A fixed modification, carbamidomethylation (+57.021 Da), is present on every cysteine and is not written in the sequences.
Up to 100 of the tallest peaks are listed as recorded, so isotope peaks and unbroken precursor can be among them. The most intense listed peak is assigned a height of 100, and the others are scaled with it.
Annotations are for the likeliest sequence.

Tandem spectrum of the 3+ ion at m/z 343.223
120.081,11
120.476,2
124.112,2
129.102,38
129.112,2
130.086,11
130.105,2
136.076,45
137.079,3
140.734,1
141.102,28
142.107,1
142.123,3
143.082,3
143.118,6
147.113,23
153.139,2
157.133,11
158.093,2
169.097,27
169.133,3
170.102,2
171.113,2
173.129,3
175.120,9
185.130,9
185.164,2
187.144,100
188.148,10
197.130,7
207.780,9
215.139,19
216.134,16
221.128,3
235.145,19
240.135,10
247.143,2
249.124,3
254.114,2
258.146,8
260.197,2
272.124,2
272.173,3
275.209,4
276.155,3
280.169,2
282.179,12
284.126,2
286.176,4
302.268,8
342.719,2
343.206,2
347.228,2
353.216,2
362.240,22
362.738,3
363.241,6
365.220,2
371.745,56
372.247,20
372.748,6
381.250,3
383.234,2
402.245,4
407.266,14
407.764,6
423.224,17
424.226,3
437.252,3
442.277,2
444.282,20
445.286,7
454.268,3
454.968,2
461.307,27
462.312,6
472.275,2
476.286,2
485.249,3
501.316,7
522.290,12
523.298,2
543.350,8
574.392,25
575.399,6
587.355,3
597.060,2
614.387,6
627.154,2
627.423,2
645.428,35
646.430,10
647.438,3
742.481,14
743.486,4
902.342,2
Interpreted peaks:
147.113,y1
275.209,y2
362.240,y3
461.307,y4
574.392,y5
645.428,y6
742.481,y7
371.745,y7^2+
407.266,y8^2+
215.139,b2
286.176,b3
383.234,b4
454.268,b5
129.102,y1-18
130.086,y1-17
444.282,y4-17
627.423,y6-18
197.130,b2-18
365.220,b4-18
187.144,a2
141.102,internal AP-28
157.133,internal IA-28
169.097,internal AP
185.130,internal IA
216.134,internal SK
240.135,internal APA
282.179,internal IAP
353.216,internal IAPA
381.250,internal PALV
130.105,y1-18 13C
142.107,internal AP-28 13C
170.102,internal AP 13C
188.148,a2 13C
363.241,y3 13C
372.247,y7^2+ 13C
372.748,y7^2+ 13C2
407.764,y8^2+ 13C
445.286,y4-17 13C
462.312,y4 13C
575.399,y5 13C
646.430,y6 13C
647.438,y6 13C2
743.486,y7 13C
Rank 1: TIAPALVSKK (confident)
Mods: none
Formula: C47H86N12O13
Bonds covered: 8 of 9
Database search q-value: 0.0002
Protein: Alpha-enolase (ENO1, P06733)
Organism: Homo sapiens
Order not shown by the fragments: T1-I2

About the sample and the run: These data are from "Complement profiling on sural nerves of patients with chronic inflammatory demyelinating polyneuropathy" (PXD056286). The sample material stems from Homo sapiens. Peptides were produced with trypsin as the protease. Spectra were acquired by HCD fragmentation; the instrument was Q Exactive HF.